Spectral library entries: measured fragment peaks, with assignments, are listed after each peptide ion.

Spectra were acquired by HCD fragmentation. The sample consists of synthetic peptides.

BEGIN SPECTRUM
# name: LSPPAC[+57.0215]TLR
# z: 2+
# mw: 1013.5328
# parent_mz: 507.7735
m/e,Int.,assignment
110.071,25,
125.108,17,
126.055,24,
136.076,11,
141.102,36,internal PA-CO
155.118,17,
157.097,45,internal SP-CO
158.092,14,y1-NH3
167.081,16,internal SP-H2O
167.117,11,internal PP-CO
169.097,43,internal PA
173.128,107,a2
175.119,86,y1
185.092,20,internal SP
195.113,22,internal PP
201.123,56,b2
207.112,19,
266.150,13,internal PPA
288.203,17,y2
329.127,22,internal PAC[+57.0215]
359.189,549,y6++
389.251,34,y3
407.715,801,y7++
430.175,12,internal PAC[+57.0215]T
527.228,15,internal PPAC[+57.0215]T
549.281,135,y4
612.316,11,
620.318,242,y5
640.310,13,internal PPAC[+57.0215]TL
657.335,13,
658.328,16,
673.342,14,
700.346,36,y6-NH3
717.371,1000,y6
754.390,12,
796.416,12,y7-H2O
797.401,30,y7-NH3
814.423,277,y7
901.449,25,y8
911.444,15,
END SPECTRUM
Reliability: 99%

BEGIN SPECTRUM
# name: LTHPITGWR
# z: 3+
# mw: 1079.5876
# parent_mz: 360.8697
m/e,Int.,assignment
110.071,140,immonium H
115.087,27,
158.092,31,y1-NH3
166.061,52,
167.092,83,
175.119,192,y1
183.149,127,internal PI-CO
187.108,25,
187.143,29,a2
195.087,171,
204.077,31,
211.119,69,internal TH-CO
211.144,26,internal PI
221.104,53,internal TH-H2O
222.087,112,
239.113,609,internal TH
259.146,32,
267.673,141,
268.152,28,
268.181,28,
334.187,31,b3-H2O
352.197,60,b3
353.157,34,
365.206,70,y6++
403.229,119,
418.219,203,y3
421.257,108,
422.266,26,
424.729,42,y7-H2O++
433.735,51,y7++
475.244,27,
484.259,57,y8++
502.240,28,y4-NH3
516.313,63,
519.267,345,y4
562.334,29,b5
632.350,64,y5
711.392,45,y6-H2O
712.383,33,y6-NH3
729.403,1000,y6
END SPECTRUM
Reliability: 99%